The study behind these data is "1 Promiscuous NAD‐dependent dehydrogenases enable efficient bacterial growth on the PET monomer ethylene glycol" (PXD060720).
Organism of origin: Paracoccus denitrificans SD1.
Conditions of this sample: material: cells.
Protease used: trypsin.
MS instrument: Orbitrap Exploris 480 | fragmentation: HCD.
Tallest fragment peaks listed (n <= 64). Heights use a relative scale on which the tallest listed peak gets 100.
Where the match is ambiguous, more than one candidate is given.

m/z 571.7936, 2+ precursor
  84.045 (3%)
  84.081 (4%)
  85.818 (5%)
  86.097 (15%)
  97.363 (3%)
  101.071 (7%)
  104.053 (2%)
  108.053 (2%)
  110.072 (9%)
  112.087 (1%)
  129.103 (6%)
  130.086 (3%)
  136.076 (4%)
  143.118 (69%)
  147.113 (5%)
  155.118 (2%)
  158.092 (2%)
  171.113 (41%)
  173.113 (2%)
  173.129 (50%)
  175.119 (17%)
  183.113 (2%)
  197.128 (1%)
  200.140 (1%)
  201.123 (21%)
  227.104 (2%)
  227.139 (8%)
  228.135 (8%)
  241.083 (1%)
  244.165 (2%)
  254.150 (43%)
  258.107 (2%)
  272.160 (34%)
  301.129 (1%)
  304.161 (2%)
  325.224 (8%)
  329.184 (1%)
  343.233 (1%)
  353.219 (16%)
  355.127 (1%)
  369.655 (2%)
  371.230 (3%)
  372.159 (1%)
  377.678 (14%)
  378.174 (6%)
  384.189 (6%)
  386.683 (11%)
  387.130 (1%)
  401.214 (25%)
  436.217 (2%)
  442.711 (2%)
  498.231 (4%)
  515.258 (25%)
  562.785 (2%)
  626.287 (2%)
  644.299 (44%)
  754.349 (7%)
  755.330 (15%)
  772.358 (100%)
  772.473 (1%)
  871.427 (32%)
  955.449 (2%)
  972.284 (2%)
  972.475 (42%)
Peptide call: GITVQENPER (99%)
PTMs: none; Formula: C47H79N15O18; Calculated mass: 1141.5728 Da; Matched intensity: 90%; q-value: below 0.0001; Residues the ladder does not order: G1-I2
Fragment assignments: 175.119 = y(1), 304.161 = y(2), 401.214 = y(3), 515.258 = y(4), 644.299 = y(5), 772.358 = y(6), 386.683 = y(6)^2, 871.427 = y(7), 436.217 = y(7)^2, 972.475 = y(8), 171.113 = b(2), 272.160 = b(3), 371.230 = b(4), 158.092 = y(1)-NH3, 384.189 = y(3)-NH3, 498.231 = y(4)-NH3, 626.287 = y(5)-H2O, 754.349 = y(6)-H2O, 755.330 = y(6)-NH3, 377.678 = y(6)-H2O^2, 378.174 = y(6)-NH3^2, 955.449 = y(8)-NH3, 254.150 = b(3)-H2O, 353.219 = b(4)-H2O, 143.118 = a(2), 244.165 = a(3), 343.233 = a(4), 562.785 = prec-H2O^2, 173.129 = internal-TV-CO, 183.113 = internal-TV-H2O, 200.140 = internal-VQ-CO, 201.123 = internal-TV, 227.104 = internal-PE, 228.135 = internal-VQ, 258.107 = internal-QE, 329.184 = internal-TVQ, 84.045 = Imm-E-H2O, 86.097 = Imm-L/I, 101.071 = Imm-Q, 112.087 = Imm-R-NH3